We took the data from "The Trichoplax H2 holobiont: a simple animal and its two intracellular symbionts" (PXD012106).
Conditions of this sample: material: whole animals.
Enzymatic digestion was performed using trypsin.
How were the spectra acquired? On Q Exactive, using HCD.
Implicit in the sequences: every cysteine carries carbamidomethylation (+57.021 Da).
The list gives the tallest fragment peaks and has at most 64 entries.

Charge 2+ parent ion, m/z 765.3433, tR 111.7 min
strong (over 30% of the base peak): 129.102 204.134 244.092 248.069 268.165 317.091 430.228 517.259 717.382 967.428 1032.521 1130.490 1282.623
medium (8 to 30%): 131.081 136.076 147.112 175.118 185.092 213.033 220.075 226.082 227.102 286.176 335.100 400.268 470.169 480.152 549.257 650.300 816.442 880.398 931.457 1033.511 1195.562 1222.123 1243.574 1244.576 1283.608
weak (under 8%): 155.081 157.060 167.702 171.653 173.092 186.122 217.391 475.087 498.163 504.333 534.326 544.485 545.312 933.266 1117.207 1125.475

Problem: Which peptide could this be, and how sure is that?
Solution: SCSYTDVTVSPEGK
Probability correct: 99%

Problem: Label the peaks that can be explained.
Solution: {"129.102": "y1-H2O", "136.076": "immonium Y", "147.112": "y1", "185.092": "int SP", "186.122": "y2-H2O", "204.134": "y2", "220.075": "a2", "227.102": "int PE", "248.069": "b2", "317.091": "b3-H2O", "335.100": "b3", "430.228": "y4", "470.169": "a4", "480.152": "b4-H2O", "498.163": "b4", "517.259": "y5", "816.442": "y8", "1032.521": "y10"}

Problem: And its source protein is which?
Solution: EML-like second beta-propeller domain-containing protein (TRIADDRAFT_27651, B3S1R1, Trichoplax adhaerens), residues 552 to 565.